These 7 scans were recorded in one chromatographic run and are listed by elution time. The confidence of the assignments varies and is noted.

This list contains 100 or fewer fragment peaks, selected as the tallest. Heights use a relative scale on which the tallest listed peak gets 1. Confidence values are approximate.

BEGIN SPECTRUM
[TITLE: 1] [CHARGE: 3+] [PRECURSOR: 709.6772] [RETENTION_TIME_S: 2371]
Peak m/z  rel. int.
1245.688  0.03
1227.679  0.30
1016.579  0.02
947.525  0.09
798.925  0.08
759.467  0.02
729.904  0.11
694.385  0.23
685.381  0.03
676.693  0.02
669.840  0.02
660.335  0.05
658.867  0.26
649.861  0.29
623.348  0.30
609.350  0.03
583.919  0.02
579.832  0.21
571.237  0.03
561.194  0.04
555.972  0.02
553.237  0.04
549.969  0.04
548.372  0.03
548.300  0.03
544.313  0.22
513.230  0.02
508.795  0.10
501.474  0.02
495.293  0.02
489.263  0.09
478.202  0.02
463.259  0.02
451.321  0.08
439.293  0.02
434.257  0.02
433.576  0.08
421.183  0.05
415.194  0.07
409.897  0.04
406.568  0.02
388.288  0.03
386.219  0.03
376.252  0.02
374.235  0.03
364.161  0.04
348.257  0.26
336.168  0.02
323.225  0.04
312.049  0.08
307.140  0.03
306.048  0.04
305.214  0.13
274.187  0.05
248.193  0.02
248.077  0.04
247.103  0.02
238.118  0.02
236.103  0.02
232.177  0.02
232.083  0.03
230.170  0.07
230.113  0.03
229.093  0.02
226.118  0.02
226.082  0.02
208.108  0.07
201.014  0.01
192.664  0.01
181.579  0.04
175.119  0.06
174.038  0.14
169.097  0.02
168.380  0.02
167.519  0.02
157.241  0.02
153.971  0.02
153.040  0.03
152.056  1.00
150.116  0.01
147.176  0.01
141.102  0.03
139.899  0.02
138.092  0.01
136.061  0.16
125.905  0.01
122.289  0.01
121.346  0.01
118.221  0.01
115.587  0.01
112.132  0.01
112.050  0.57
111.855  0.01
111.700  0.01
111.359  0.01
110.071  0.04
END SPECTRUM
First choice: (+304.21)-RPAASSAAAASAAASS(+79.97)PAGGGG (favoured); alternatively (+304.21)-RPAASSAAAASAAAS(+79.97)SPAGGGG (outside chance)
The fragments leave the site open.
Protein match: Transcription intermediary factor 1-beta (Trim28, Q62318) | Organism: Mus musculus
What each peak is (top candidate):
ion	m/z
y4	247.103
y6 +PA	415.194
b8	1016.579
b8(2+)	508.795
b9(2+) +A	544.313
b10(2+) +A	579.832
b11 +S	1245.688
b11(2+)	623.348
b12(2+) +A	658.867
b13(2+) +A	694.385
b14(2+) +A	729.904
y4-18	229.093
b11-18	1227.679
b12-18(2+)	649.861
b13-18(2+)	685.381
int. PAG	226.118
int. AAS	230.113
tag ion	305.214

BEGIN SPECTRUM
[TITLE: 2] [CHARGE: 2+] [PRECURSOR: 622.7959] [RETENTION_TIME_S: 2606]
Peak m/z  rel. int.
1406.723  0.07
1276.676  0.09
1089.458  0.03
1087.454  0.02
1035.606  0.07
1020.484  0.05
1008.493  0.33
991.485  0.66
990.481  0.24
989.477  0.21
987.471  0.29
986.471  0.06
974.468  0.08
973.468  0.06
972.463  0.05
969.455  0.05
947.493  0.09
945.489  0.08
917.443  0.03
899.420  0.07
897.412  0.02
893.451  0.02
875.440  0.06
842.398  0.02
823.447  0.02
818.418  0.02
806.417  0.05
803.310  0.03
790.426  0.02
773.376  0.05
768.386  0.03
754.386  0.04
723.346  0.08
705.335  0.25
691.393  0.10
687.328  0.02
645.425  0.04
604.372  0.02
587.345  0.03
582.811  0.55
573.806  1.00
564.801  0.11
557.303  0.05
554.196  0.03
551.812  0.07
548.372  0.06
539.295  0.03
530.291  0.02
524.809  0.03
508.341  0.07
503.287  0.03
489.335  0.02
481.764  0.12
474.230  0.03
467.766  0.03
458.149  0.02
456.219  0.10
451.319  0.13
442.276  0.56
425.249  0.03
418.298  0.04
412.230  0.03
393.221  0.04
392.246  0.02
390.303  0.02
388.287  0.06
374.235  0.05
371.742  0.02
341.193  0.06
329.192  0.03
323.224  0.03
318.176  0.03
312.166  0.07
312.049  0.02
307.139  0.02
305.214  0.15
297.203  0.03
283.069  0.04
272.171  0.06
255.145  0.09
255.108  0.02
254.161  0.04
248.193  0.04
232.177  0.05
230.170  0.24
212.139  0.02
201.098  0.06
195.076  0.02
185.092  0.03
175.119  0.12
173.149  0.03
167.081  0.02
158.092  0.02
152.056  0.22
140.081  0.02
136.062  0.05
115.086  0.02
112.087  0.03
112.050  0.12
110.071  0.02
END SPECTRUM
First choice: (+304.21)-S(+79.97)SEDLGPR (probable); alternatively (+304.21)-SS(+79.97)EDLGPR (outside chance)
The fragments leave the site open.
Explained intensity: 31% | Protein match: SH2B adapter protein 3 (Sh2b3, O09039) | Organism: Mus musculus | Order not fixed by the main ion series: S2-E3
What each peak is (top candidate):
ion	m/z
y1 +R	175.119
y2 +P	272.171
y3 +G	329.192
y4 +L	442.276
y5 +D	557.303
y7 +SE	773.376
b4	803.310
y1-17	158.092
y2-18	254.161
y2-17	255.145
y3-17	312.166
y4-17	425.249
y5-18	539.295
b4-98	705.335
b5-98	818.418
b6-98	875.440
prec-98(2+)	573.806
R-17 immonium	112.087
tag ion	305.214

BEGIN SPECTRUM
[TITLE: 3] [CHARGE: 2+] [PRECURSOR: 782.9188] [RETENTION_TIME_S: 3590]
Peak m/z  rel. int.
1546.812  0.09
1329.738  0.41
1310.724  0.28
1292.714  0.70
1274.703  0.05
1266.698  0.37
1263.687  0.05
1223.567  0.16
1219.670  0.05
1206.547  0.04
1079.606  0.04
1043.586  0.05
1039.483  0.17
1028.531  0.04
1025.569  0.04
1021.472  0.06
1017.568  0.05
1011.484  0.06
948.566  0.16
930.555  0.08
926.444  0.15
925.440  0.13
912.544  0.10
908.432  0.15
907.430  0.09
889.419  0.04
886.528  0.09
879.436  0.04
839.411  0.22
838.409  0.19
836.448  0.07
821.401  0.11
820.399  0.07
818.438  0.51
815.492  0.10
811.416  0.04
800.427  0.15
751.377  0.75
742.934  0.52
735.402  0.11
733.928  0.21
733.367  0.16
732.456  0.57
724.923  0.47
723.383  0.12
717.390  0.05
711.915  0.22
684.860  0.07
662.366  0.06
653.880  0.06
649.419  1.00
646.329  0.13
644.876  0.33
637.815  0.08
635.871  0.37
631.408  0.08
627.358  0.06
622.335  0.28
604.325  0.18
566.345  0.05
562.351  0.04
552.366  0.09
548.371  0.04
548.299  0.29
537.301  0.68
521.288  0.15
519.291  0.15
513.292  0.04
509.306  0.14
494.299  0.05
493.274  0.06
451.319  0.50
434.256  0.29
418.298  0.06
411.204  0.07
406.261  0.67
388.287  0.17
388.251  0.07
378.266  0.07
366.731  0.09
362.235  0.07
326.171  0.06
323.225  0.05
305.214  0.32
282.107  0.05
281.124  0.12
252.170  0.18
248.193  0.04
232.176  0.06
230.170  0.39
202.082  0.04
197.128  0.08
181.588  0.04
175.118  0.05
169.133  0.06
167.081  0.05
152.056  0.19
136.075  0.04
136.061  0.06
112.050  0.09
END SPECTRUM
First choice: (+304.21)-TMPTT(+79.97)PTK(+304.21) (secure)
Explained intensity: 32% | Protein match: Melanoma-associated antigen D1 (Maged2, Q9ER67) | Organism: Mus musculus | Order not fixed by the main ion series: P3-T4
What each peak is:
ion	m/z
y1 +K(+304.21)	451.319
y2 +T	552.366
y3 +P	649.419
y6 +PTT(+79.97)	1028.531
b1 +(+304.21)-T	406.261
b2 +M	537.301
b4 +PT	735.402
y3-18	631.408
y4-98	732.456
y4-98(2+)	366.731
y6-98	930.555
b2-18	519.291
b4-18	717.390
b5-98	818.438
a1	378.266
a2	509.306
prec-98(2+)	733.928
tag ion	305.214

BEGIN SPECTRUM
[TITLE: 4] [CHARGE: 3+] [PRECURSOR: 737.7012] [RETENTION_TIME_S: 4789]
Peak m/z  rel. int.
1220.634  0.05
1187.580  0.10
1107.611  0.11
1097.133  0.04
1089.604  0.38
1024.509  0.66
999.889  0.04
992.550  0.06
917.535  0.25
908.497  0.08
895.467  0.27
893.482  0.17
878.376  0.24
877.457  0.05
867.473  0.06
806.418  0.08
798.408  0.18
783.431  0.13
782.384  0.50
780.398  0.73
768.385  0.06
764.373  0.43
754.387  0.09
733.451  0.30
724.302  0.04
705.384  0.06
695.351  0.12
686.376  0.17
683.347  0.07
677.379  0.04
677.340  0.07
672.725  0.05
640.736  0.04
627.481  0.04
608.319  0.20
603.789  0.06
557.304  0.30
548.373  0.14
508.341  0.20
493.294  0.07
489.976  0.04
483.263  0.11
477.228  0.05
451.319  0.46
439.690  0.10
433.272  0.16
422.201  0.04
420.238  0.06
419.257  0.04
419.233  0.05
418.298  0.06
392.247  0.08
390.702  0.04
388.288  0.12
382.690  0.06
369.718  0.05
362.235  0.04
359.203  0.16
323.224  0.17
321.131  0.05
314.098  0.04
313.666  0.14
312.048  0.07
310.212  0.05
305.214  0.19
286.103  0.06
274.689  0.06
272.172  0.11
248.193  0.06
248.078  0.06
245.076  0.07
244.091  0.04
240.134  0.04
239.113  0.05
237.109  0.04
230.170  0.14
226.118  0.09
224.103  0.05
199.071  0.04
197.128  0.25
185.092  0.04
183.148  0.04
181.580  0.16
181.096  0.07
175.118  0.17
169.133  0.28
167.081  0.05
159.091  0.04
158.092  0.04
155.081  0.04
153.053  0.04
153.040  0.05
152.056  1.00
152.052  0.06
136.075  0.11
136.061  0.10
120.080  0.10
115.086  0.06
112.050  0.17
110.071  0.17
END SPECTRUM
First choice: (+304.21)-STDSSLEPVLPGS(+79.97)PTPSR (probable)
Explained intensity: 43% | Protein match: LIM domain-containing protein 1 (Limd1, Q9QXD8) | Organism: Mus musculus | Order not fixed by the main ion series: P8-V9, P11-G12, P14-T15, P16-S17
What each peak is:
ion	m/z
y1 +R	175.118
y3 +PS	359.203
y5 +PT	557.304
y6 +S(+79.97)	724.302
y8 +PG	878.376
y8(2+)	439.690
y11 +PVL	1187.580
b1 +(+304.21)-S	392.247
b2 +T	493.294
b3 +D	608.319
b4 +S	695.351
b5 +S	782.384
b6 +L	895.467
b7 +E	1024.509
b9 +PV	1220.634
y1-17	158.092
y6-98(2+)	313.666
y7-98	683.347
y8-98	780.398
y8-98(2+)	390.702
y9-98	893.482
y10-98	992.550
y11-98	1089.604
b4-18	677.340
b5-18	764.373
b6-18	877.457
a5	754.387
a6	867.473
int. PVL	310.212
tag ion	305.214

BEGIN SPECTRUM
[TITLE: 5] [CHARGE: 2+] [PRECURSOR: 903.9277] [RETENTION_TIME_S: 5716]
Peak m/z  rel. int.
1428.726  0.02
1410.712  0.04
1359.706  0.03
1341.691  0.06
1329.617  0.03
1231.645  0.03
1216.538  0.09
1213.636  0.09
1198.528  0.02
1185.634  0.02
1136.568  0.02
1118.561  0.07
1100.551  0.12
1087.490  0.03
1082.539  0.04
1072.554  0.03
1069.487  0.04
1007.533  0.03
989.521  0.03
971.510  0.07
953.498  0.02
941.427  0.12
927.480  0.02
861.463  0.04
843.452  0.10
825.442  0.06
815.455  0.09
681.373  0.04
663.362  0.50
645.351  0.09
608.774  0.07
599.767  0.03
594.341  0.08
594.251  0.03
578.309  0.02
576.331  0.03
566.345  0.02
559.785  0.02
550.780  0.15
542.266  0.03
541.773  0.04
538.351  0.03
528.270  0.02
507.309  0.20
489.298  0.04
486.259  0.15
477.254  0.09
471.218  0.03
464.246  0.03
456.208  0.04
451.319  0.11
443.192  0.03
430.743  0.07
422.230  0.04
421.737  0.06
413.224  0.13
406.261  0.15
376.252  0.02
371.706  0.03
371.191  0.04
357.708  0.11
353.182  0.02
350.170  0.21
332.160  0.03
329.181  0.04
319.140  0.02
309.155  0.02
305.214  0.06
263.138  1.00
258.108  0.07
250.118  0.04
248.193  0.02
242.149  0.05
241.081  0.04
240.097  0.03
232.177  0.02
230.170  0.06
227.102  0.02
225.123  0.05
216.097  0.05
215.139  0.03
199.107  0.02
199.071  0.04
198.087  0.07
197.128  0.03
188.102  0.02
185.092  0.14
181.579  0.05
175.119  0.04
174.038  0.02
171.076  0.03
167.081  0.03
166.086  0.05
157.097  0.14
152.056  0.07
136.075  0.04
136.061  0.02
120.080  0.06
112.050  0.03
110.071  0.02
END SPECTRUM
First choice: (+304.21)-TTSS(+79.97)PTQELQSPF (probable); alternatively (+304.21)-TTSSPT(+79.97)QELQSPF (outside chance)
The fragments leave the site open.
Explained intensity: 55% | Order not fixed by the main ion series: S4-Q7
What each peak is (top candidate):
ion	m/z
y1 +F	166.086
y2 +P	263.138
y3 +S	350.170
b1 +(+304.21)-T	406.261
b2 +T	507.309
b3 +S	594.341
b7	1087.490
b8 +E	1216.538
b9 +L	1329.617
y3-18	332.160
b2-18	489.298
b3-18	576.331
b4-98	663.362
b6-98	861.463
b6-18	941.427
b7-98	989.521
b7-18	1069.487
b8-98	1118.561
b8-18	1198.528
b9-98	1231.645
b10-98	1359.706
a3	566.345
int. SP-28	157.097
int. SP-18	167.081
int. SP	185.092
int. QS-28	188.102
int. QS-18	198.087
int. PT	199.107
int. QS	216.097
int. QE-18	240.097
int. LQ	242.149
int. QE	258.108
int. LQS	329.181
int. QEL-18	353.182
int. QEL	371.191
int. PTQE	456.208
F immonium	120.080
tag ion	305.214

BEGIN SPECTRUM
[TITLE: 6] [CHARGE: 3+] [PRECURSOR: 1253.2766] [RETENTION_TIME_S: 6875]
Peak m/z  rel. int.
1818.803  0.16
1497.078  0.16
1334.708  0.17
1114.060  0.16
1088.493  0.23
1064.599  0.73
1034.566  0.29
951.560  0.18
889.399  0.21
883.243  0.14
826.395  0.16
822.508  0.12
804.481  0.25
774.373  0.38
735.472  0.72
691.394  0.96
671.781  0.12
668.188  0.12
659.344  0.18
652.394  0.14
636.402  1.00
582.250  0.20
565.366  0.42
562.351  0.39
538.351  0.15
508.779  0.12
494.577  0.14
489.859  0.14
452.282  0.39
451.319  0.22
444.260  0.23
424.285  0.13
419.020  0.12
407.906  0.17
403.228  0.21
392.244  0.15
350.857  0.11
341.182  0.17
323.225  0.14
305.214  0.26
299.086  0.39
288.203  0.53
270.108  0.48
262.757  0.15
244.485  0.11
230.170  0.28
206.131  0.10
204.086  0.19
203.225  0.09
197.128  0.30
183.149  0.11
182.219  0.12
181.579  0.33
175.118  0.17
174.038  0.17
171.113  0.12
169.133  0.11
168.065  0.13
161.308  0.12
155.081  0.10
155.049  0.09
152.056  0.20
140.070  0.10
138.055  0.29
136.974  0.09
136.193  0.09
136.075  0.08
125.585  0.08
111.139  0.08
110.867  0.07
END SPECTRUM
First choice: (+304.21)-FLAVSQNPGDVLT(+79.97)PVPTGSQEFGAADQQDDLR selected as M+1 (uncertain); alternatively (+304.21)-FLAVSQNPGDVLTPVPTGS(+79.97)QEFGAADQQDDLR selected as M+1 (outside chance); alternatively (+304.21)-FLAVSQNPGDVLTPVPT(+79.97)GSQEFGAADQQDDLR selected as M+1 (outside chance)
The fragments leave the site open.
Protein match: Golgin subfamily A member 2 (Golga2, Q921M4) | Organism: Mus musculus
What each peak is (top candidate):
ion	m/z
y1 +R	175.118
y2 +L	288.203
y3 +D	403.228
y6 +QQD	774.373
y7 +D	889.399
y10 +GAA	1088.493
b1 +(+304.21)-F	452.282
b2 +L	565.366
b3 +A	636.402
b4 +V	735.472
b5 +S	822.508
b7 +QN	1064.599
a1	424.285
int. PGD	270.108
tag ion	305.214

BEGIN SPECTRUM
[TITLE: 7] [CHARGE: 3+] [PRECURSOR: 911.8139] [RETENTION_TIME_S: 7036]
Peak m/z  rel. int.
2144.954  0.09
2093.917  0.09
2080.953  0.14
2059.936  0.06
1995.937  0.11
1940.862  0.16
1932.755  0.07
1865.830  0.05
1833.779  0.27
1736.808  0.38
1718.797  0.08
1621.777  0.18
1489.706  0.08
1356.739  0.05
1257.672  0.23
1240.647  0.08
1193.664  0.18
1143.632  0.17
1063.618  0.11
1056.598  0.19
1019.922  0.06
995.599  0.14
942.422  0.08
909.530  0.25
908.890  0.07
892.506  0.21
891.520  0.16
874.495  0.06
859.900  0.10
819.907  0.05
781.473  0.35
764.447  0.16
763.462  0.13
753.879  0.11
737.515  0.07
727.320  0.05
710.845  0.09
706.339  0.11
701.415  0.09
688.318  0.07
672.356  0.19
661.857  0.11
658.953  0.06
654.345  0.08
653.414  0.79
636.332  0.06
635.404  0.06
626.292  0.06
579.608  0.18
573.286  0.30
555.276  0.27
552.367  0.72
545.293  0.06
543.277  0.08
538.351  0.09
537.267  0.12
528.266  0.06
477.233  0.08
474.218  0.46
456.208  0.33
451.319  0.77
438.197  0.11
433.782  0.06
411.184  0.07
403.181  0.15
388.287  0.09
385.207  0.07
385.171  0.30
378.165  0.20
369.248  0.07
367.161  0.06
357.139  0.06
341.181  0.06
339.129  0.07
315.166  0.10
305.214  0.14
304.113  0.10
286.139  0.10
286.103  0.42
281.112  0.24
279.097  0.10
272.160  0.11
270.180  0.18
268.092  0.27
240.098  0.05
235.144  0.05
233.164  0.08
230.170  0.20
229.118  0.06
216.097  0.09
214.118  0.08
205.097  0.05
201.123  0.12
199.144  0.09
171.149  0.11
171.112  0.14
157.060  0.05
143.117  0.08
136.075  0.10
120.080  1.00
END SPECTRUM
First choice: DSTVAVVVYDITNVNSFQQTTK(+304.21) (secure)
Explained intensity: 63% | Protein match: Ras-related protein Rab-6A (Rab6a, P35279) | Organism: Mus musculus | Order not fixed by the main ion series: D1-T3, V8-N13
What each peak is:
ion	m/z
y1 +K(+304.21)	451.319
y2 +T	552.367
y3 +T	653.414
y4 +Q	781.473
y5 +Q	909.530
y6 +F	1056.598
y7 +S	1143.632
y8 +N	1257.672
y9 +V	1356.739
b3 +DST	304.113
b4 +V	403.181
b5 +A	474.218
b6 +V	573.286
b7 +V	672.356
y3-18	635.404
y4-18	763.462
y4-17	764.447
y5-18	891.520
y5-17	892.506
y8-17	1240.647
b3-18	286.103
b4-18	385.171
b5-18	456.208
b6-18	555.276
b7-18	654.345
a6	545.293
int. VA-28	143.117
int. VA	171.112
int. VV-28	171.149
int. VV	199.144
int. TV	201.123
int. NV	214.118
int. TN	216.097
int. DI	229.118
int. VAV	270.180
int. TVA	272.160
int. YD	279.097
int. TNV	315.166
int. VAVV	369.248
int. VYD	378.165
int. VVYD	477.233
F immonium	120.080
Y immonium	136.075
tag ion	305.214

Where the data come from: The sample analysed here came from Mus musculus. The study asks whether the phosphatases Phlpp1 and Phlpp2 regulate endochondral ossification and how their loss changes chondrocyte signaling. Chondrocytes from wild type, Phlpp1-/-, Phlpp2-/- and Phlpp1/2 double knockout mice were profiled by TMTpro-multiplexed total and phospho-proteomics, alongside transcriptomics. The sample was digested using trypsin. Instrument: Orbitrap Fusion Lumos.